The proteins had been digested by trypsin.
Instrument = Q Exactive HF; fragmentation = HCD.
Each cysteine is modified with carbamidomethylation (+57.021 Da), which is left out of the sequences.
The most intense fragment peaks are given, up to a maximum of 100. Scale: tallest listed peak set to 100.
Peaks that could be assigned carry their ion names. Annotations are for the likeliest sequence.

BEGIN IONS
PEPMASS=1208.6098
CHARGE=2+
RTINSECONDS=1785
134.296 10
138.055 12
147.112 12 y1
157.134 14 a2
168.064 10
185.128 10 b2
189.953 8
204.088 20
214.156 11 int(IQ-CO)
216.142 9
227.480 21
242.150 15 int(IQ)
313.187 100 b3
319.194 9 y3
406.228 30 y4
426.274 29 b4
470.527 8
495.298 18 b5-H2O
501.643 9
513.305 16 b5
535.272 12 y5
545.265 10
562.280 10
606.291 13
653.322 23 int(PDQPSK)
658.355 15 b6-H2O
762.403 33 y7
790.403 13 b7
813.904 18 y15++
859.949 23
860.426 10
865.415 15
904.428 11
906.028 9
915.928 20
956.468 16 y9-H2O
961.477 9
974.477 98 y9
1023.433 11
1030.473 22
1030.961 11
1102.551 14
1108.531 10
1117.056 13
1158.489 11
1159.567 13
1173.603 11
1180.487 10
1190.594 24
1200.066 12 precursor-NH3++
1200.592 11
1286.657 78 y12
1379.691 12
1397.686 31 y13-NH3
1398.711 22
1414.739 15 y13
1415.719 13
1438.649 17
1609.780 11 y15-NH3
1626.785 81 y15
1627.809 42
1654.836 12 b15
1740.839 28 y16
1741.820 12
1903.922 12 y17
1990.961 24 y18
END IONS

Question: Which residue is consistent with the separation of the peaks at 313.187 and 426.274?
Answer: The distance between the peaks is 113.087, which fits the residue mass of leucine or isoleucine (L/I), 113.084.

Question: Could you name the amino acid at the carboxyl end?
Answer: Lysine (K).

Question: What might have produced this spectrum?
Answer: AIQISYNPDQPSKPN(+0.98)NIESATK [0.98]